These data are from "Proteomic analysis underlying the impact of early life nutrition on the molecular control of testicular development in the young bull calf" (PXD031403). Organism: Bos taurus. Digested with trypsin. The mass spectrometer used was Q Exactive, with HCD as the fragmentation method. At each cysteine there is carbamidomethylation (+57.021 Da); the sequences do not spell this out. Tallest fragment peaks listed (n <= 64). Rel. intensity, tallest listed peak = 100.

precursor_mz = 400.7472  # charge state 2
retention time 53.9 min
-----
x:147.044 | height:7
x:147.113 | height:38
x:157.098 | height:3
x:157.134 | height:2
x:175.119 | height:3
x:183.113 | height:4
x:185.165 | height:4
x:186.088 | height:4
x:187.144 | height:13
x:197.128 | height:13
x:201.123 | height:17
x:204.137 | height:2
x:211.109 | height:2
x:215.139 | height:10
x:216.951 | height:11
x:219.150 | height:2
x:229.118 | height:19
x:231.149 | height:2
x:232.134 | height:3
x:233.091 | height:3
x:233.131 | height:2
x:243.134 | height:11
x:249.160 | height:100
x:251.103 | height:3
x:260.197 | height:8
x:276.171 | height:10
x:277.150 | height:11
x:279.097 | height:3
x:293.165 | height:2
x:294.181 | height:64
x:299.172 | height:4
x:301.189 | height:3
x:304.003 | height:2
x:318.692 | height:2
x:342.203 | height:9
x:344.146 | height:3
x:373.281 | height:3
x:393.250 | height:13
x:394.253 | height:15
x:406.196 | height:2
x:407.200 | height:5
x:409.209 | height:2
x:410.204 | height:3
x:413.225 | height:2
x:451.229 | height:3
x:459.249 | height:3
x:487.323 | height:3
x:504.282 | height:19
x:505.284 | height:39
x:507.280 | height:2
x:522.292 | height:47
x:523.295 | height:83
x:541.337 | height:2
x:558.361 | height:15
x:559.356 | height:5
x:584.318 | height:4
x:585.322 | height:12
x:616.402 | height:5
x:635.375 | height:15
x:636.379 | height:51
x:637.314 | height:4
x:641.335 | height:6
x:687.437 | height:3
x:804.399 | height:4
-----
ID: ELANILK
Posterior probability: 85%
Other candidates: EIANIIK 10%
These differ only by I and L, which have the same mass.
Formula: C36H65N9O11
Theoretical neutral mass: 799.4804 Da
Share of listed intensity explained: 13%
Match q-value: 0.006
Observed mass: 799.480 Da
Peak assignments (top candidate): 147.113 is y1, 215.139 is a2, 243.134 is b2, 260.197 is y2, 299.172 is int LAN, 373.281 is y3, 410.204 is b4-H2O, 487.323 is y4, 541.337 is y5-NH3, 558.361 is y5